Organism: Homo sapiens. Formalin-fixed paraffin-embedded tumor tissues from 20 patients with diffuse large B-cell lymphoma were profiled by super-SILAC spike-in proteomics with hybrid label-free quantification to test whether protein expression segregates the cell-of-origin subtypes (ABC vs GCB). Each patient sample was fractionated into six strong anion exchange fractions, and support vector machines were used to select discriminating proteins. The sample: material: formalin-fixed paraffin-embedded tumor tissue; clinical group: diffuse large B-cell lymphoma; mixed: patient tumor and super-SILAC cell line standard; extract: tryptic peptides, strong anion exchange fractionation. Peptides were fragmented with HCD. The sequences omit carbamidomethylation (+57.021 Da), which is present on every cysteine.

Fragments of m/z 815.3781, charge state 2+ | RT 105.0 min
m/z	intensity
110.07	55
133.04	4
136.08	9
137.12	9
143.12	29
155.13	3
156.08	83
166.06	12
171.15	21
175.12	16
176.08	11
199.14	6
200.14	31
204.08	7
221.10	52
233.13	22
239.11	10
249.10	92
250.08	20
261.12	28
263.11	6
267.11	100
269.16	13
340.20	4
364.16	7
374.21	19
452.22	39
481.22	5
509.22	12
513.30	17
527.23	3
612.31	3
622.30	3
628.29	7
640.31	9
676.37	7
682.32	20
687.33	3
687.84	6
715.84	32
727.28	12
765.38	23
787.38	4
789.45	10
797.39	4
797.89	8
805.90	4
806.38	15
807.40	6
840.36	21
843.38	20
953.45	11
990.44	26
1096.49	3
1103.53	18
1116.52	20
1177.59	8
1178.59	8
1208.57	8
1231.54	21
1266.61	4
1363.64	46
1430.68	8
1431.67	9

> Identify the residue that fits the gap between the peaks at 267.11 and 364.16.
Here the gap is 97.05, a match for proline (P) with its residue mass of 97.05.

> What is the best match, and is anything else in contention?
1. EHPYLFSQCQAIH, probability 99%

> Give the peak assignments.
156.08 y1, 269.16 y2, 340.20 y3, 628.29 y5, 843.38 y7, 990.44 y8, 1103.53 y9, 1363.64 y11, 682.32 y11²⁺, 267.11 b2, 364.16 b3, 527.23 b4, 640.31 b5, 787.38 b6, 249.10 b2-H2O, 509.22 b4-H2O, 622.30 b5-H2O, 239.11 a2, 612.31 a5, 806.38 prec-H2O²⁺, 233.13 internal-PY-CO, 261.12 internal-PY, 374.21 internal-PYL, 110.07 Imm-H, 133.04 Imm-C(cam), 136.08 Imm-Y